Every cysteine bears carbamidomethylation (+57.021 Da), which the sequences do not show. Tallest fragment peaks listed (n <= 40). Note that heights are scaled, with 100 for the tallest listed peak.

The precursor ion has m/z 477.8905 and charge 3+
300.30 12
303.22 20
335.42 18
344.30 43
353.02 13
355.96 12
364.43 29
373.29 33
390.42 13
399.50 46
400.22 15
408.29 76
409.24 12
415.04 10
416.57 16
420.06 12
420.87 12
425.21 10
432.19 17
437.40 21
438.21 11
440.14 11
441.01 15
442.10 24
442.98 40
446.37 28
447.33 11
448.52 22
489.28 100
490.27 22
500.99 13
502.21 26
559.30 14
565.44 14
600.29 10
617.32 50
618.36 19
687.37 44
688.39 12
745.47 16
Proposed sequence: SREEGQQQGEQR
Match probability: 99%
Chemical formula: C54H90N22O24
Calculated mass: 1430.6498 Da
Mass error: -0.1 ppm
Bonds covered: 7 of 11
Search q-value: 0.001
Measured neutral mass: 1430.650 Da
Residues the ladder does not order: S1-E4, Q11-R12
Peaks accounted for:
300.30 12 n/a
303.22 20 y2
335.42 18 n/a
344.30 43 b6++
353.02 13 n/a
355.96 12 n/a
364.43 29 n/a
373.29 33 y6++ or b3
390.42 13 n/a
399.50 46 n/a
400.22 15 n/a
408.29 76 b7++
409.24 12 n/a
415.04 10 n/a
416.57 16 n/a
420.06 12 n/a
420.87 12 n/a
425.21 10 n/a
432.19 17 y3
437.40 21 y7++
438.21 11 n/a
440.14 11 n/a
441.01 15 n/a
442.10 24 n/a
442.98 40 n/a
446.37 28 n/a
447.33 11 n/a
448.52 22 n/a
489.28 100 y4
490.27 22 y4 13C
500.99 13 b9++
502.21 26 b4
559.30 14 b5
565.44 14 b10++
600.29 10 y5-NH3
617.32 50 y5
618.36 19 y5 13C
687.37 44 b6
688.39 12 b6 13C
745.47 16 y6

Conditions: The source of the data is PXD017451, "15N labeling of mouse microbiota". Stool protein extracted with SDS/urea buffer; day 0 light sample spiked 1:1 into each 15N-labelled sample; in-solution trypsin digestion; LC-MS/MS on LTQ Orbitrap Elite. Sample conditions: organism: Mus musculus gut microbiota; material: stool; treatment: 15N-labelled diet; mixture: labelled sample plus unlabelled day 0 reference. Cleavage enzyme: trypsin. MS/MS on LTQ Orbitrap Elite, fragmentation by CID. MS2 resolution: low (0.5 m/z tolerance).